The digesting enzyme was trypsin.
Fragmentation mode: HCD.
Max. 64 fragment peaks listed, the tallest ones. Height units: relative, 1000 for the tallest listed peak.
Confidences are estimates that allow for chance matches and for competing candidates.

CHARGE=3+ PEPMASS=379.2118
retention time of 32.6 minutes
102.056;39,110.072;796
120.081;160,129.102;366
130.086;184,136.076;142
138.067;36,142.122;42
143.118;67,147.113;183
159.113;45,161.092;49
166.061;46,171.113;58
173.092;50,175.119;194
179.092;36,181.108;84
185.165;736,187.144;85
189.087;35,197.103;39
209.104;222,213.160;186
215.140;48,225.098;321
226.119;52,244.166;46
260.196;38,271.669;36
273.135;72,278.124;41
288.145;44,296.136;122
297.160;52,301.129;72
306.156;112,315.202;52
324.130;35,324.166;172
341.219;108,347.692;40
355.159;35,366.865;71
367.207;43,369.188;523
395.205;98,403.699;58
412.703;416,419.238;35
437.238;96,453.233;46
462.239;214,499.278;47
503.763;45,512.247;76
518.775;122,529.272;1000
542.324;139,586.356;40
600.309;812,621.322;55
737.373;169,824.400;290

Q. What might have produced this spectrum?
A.
* VLVSHAPQER (99%)

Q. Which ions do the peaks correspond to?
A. 102.06: Imm-E | 110.07: Imm-H | 175.12: y(1) | 181.11: internal HA-CO | 185.17: a(2) | 197.10: internal SH-CO | 209.10: internal HA | 213.16: b(2) | 225.10: internal SH | 226.12: internal PQ | 278.12: internal SHA-H2O | 296.14: internal SHA | 306.16: internal HAP | 324.17: internal VSH | 355.16: internal PQE | 369.19: y(6)^2 | 395.21: internal VSHA | 403.70: y(7)-H2O^2 | 412.70: y(7)^2 | 453.23: y(8)-H2O^2 | 462.24: y(8)^2 | 512.25: y(4)-NH3 | 518.78: y(9)^2 | 529.27: y(4) | 600.31: y(5) | 737.37: y(6) | 824.40: y(7)